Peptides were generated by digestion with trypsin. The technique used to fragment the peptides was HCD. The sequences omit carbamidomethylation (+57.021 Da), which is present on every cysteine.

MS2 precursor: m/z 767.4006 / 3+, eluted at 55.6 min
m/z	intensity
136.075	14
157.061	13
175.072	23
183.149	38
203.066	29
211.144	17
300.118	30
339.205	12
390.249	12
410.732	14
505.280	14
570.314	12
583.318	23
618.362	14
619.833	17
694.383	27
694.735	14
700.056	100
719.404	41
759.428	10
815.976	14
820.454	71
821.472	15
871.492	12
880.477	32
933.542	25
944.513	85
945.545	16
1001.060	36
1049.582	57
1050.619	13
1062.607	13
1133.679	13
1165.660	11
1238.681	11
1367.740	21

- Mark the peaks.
  175.072,a2
183.149,int PI-CO
203.066,b2
211.144,int PI
300.118,b3
339.205,int PIQ
390.249,y3
410.732,y7++
505.280,y4
618.362,y5
619.833,b11++
700.056,y18+++
719.404,y6
759.428,y13++
815.976,y14++
820.454,y7
871.492,y15-H2O++
880.477,y15++
933.542,y8
944.513,y16++
1001.060,y17++
1049.582,y18++

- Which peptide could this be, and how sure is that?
  SDPIQEIRDLAEITTLDRSK, probability 90%